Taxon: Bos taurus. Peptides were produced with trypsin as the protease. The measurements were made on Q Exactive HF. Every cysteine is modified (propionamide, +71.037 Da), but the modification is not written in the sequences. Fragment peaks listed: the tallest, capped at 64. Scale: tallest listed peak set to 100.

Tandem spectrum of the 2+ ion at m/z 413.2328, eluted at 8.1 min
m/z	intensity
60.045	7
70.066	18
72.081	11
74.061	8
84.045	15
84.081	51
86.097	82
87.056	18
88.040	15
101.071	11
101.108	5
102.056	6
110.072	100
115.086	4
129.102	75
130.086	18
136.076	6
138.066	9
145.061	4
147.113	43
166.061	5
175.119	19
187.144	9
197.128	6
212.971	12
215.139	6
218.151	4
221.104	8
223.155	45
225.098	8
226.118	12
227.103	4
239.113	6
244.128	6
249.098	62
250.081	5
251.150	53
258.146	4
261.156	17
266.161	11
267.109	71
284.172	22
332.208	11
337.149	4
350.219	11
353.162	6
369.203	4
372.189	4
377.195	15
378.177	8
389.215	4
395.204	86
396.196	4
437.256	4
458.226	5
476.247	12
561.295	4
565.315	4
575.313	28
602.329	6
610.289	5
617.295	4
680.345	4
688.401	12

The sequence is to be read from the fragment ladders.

Given a precursor m/z of 413.2328 and a charge of 2+, the neutral mass equals 824.451 Da.

Stepping through the y ions from the C-terminus, beginning from water plus a proton (19.018):
y1 147.113: +128.095 = K
y2 261.156: +114.043 = N
y3 389.215: +128.059 = Q
y4 476.247: +87.032 = S
y5 575.313: +99.066 = V
y6 688.401: +113.088 = L/I
MH+ - last y ion: 137.06 = H

The b ladder begins at 1.007 (a proton) and is read from the N-terminus:
b2 251.150: +250.143 = a gap that could be H + L/I
b3 350.219: +99.069 = V
b4 437.256: +87.037 = S
b5 565.315: +128.059 = Q
(MH+ - H2O) less the final b ion: 242.13 = a gap that could be E + L/I, or K + N

Answer: the peptide is HLVSQNK, with calculated mass 824.450 Da. Telling L from I takes more than these masses.

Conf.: 0.99
Marked peaks: 147.113 (y1); 261.156 (y2); 389.215 (y3); 476.247 (y4); 575.313 (y5); 688.401 (y6); 251.150 (b2); 350.219 (b3); 437.256 (b4); 565.315 (b5); 129.102 (y1-H2O); 130.086 (y1-NH3); 244.128 (y2-NH3); 372.189 (y3-NH3); 332.208 (b3-H2O); 223.155 (a2); 60.045 (immonium S); 72.081 (immonium V); 84.045 (immonium Q-NH3); 84.081 (immonium K-NH3); 86.097 (immonium L/I); 87.056 (immonium N); 101.071 (immonium Q); 101.108 (immonium K); 110.072 (immonium H)